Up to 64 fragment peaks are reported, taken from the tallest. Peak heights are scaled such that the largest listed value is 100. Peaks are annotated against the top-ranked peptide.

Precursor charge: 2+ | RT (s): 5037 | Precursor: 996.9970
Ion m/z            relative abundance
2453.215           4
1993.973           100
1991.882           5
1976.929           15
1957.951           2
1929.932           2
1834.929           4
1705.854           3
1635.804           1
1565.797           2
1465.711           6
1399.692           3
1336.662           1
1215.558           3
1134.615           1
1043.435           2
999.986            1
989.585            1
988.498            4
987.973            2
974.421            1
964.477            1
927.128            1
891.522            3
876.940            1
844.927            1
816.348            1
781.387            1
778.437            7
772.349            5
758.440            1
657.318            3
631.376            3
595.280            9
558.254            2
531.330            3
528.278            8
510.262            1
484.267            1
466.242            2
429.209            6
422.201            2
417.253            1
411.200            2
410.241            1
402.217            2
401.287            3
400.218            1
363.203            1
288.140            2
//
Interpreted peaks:
- 528.278: b6
- 778.437: y6
- 1465.711: y12
- 429.209: b5
- 772.349: b8
- 1834.929: y16
- 988.498: precursor-NH3++
- 891.522: y7
- 657.318: b7
- 631.376: y5
- 401.287: y3
- 1215.558: b12
- 411.200: b5-H2O
- 987.973: precursor-H2O++
- 510.262: b6-H2O
- 974.421: b10
- 1134.615: y9
- 1336.662: y11
- 844.927: y15-H2O++
- 1635.804: y14
Match: SAQAAVEDSDQIFTELIR [99%]
Mods: none | Calculated mass: 1991.9800 Da | Cleavages seen: 12 of 17 | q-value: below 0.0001 | Neutral mass: 1991.979 Da | Order not shown by the fragments: S1-A2, Q3-A4, T14-E15, L16-R18

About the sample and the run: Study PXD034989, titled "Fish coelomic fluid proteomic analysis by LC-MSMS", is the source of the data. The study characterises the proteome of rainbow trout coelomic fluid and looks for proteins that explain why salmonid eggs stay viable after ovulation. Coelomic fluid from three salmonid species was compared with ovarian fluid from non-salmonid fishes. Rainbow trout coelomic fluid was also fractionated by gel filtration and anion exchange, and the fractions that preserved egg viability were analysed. Cleaved with trypsin. Acquisition was done on timsTOF Pro.